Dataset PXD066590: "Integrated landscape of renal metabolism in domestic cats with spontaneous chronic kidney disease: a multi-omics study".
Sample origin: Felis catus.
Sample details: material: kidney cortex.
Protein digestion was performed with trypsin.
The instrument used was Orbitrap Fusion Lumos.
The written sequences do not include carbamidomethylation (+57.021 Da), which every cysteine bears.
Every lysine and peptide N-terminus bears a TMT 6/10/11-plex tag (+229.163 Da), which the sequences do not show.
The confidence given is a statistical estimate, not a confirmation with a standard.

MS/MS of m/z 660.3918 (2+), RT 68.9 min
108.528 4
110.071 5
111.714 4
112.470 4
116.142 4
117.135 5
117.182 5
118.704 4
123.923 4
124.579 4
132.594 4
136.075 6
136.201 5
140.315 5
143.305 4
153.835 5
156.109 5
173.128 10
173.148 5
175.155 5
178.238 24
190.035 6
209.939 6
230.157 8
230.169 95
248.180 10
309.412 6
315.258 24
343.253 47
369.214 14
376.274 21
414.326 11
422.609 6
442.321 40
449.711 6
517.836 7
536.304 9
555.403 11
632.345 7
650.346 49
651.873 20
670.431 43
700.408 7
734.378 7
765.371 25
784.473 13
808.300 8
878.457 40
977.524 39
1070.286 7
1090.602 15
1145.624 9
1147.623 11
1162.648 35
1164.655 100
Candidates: {"LVLDNCK": "almost certain, 99%"}
Theoretical neutral mass: 1318.7685 Da
Cleavages seen: 6 of 6
Protein match: Acidic leucine-rich nuclear phosphoprotein 32 family member (SLC4A1AP, A0ABI7WUU0)
Location: 141-147
Observed mass: 1318.769 Da
Explained peaks:
y1 376.27
y2 536.30
y3 650.35
y4 765.37
y5 878.46
y6 977.52
b1 343.25
b2 442.32
b3 555.40
b4 670.43
b5 784.47
y3-H2O 632.35
a1 315.26
a2 414.33
p-NH3 2+ 651.87
tag ion 230.17